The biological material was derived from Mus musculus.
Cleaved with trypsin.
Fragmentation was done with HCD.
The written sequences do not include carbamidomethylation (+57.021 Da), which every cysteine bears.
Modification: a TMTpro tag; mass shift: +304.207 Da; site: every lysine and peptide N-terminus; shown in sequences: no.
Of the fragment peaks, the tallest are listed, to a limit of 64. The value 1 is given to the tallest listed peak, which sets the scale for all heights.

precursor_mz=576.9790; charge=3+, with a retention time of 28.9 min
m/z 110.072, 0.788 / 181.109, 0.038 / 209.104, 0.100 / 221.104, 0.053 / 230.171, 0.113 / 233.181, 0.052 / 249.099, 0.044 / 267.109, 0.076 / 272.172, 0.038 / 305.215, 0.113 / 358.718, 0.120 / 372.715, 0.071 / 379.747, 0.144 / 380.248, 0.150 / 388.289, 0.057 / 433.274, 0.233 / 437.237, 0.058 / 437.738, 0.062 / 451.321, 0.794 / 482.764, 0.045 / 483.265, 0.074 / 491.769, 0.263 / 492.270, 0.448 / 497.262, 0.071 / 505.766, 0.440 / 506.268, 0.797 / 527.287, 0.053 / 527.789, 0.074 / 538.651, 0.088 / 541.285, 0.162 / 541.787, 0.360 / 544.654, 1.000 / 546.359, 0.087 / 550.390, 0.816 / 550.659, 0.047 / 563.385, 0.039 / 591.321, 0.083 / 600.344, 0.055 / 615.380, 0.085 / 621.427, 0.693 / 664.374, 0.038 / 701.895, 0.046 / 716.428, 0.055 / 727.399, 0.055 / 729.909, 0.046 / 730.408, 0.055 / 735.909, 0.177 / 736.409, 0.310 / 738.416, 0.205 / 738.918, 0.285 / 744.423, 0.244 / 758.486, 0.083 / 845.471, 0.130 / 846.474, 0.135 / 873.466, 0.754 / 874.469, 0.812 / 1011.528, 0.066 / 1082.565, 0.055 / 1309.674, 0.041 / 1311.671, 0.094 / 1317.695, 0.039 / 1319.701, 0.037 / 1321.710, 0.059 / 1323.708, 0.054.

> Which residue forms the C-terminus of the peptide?
Lysine, written K.

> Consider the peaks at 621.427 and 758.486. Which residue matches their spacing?
gap=137.059; residue=histidine (H); residue mass=137.059

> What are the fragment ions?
{"y2": 550.39, "b5-H3PO4+i": 874.47, "y1": 451.32, "Imm-H": 110.07, "b5-H3PO4": 873.47, "y3": 621.43, "b6-H3PO4²⁺": 505.77, "b4-H3PO4": 744.42, "b1": 433.27, "b7-H3PO4²⁺": 541.29, "y4²⁺": 379.75, "intact tag": 305.22, "internal HA": 209.10, "b2": 546.36, "b3-H3PO4": 615.38, "y4": 758.49, "internal EH": 267.11, "internal EH-H2O": 249.10, "internal HA-CO": 181.11}

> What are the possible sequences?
{"QLS[Phospho]EEHAVK": "very high"}

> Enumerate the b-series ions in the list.
b1 and b2.

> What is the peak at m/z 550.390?
Identity of m/z 550.390: y2 - the last 2 residues (VK), charge 1+.

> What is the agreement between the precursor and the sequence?
The theoretical value, m/z 576.9774, yields a relative error of +2.7 ppm.

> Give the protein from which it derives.
Microtubule-associated tumor suppressor candidate 2 homolog (Mtus2, Q3UHD3), residues 107 to 115.